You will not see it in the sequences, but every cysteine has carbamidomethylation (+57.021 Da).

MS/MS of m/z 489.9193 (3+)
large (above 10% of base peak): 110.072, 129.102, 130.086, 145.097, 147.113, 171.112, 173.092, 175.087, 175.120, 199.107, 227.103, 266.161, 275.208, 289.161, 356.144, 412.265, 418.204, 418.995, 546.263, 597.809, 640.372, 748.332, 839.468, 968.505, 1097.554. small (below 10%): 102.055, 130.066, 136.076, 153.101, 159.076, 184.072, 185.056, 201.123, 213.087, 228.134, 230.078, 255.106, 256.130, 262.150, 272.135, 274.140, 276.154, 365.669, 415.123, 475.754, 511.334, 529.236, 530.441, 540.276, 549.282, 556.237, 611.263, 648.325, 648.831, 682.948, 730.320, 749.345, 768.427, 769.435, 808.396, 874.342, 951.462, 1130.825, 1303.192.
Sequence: TATPEQ(+0.98)AQEVHKK
Conf.: high, 98%
Alternative assignments: -
PTMs: deamidation on Q6
Elemental formula: C62H102N18O23
Calculated monoisotopic mass: 1466.7365 Da
Precursor mass error: -0.3 ppm
Bond coverage: 11 of 12
Source protein: Triosephosphate isomerase (tpi1, B0BM40)
Organism: Xenopus tropicalis
Order taken from the database: T1-A2
Identified fragments: {"immonium E": 102.055, "immonium H": 110.072, "y1-H2O+": 129.102, "y1-NH3+": 130.086, "a2+": 145.097, "y1+": 147.113, "internal-TP-CO": 171.112, "b2+": 173.092, "internal-TP": 199.107, "internal-PE": 227.103, "b3-H2O+": 256.130, "internal-HK": 266.161, "b3+": 274.140, "y2+": 275.208, "internal-PEQ(+0.98)": 356.144, "y3+": 412.265, "y8-H2O++": 475.754, "y4+": 511.334, "y9-H2O++": 540.276, "y9++": 549.282, "y10++": 597.809, "b6-H2O+": 611.263, "y5+": 640.372, "y11++": 648.325, "y11++ isotope": 648.831, "y6+": 768.427, "y7+": 839.468, "y8+": 968.505, "y9+": 1097.554}

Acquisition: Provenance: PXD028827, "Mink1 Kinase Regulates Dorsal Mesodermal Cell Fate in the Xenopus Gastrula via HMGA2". Material from Xenopus tropicalis was analysed. The sample: material: whole embryo lysate, soluble fraction; genotype: wild type; treatment: uninjected control; time: stage 11.5. These spectra were measured on LTQ Orbitrap Elite.